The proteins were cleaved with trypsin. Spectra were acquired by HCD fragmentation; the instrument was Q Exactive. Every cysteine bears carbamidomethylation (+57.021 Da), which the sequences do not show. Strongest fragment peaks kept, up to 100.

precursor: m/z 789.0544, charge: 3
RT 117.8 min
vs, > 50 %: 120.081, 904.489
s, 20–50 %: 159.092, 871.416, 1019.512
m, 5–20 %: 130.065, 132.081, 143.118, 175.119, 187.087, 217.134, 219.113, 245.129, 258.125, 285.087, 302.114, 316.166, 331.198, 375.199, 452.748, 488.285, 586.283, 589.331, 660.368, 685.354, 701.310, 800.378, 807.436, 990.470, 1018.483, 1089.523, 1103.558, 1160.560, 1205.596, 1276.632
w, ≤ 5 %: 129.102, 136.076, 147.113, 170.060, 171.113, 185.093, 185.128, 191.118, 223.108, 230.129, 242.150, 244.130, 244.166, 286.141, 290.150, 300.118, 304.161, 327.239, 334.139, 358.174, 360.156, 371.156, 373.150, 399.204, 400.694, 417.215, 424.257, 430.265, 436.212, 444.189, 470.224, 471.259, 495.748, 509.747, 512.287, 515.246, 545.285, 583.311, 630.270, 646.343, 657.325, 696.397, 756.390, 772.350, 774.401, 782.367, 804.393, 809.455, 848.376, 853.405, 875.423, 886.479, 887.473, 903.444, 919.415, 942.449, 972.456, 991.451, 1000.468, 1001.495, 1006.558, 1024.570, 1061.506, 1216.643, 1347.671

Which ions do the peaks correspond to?
imm F = 120.081, a2 = 143.118, imm W = 159.092, b2 = 171.113, y1 = 175.119, int. LA = 185.128, int. AF-CO = 191.118, int. PF-CO = 217.134, int. AF = 219.113, int. AW-CO = 230.129, int. DK = 244.130, int. PF = 245.129, int. AW = 258.125, b3 = 286.141, int. AFA = 290.150, int. WD = 302.114, y2 = 304.161, int. PFA = 316.166, int. DAF = 334.139, y3-NH3 = 358.174, int. DPF = 360.156, int. AWD = 373.150, y3 = 375.199, b8++ = 400.694, int. PFAT = 417.215, b9++ = 436.212, int. AAWD = 444.189, y8++ = 452.748, b5 = 471.259, y4 = 488.285, b10++ = 509.747, b6 = 586.283, y5 = 589.331, y6 = 660.368, b7 = 685.354, b8-H2O = 782.367, b8 = 800.378, y7 = 807.436, b16++ = 853.405, b9 = 871.416, y8-H2O = 886.479, y8 = 904.489, b10-H2O = 1000.468, b10 = 1018.483, y9 = 1019.512, b11 = 1089.523, b12 = 1160.560, y10 = 1205.596, y11 = 1276.632, y12 = 1347.671

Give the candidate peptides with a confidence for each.
  AVDKGDVDAFAAWDPFATLAER - 0.99

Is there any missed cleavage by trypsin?
After K4; 1 in total.

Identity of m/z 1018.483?
At m/z 1018.483 the ion is b10, which denotes the first 10 residues (AVDKGDVDAF), charge 1+.

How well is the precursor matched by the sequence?
A theoretical m/z of 789.0535 puts the error at +1.2 ppm.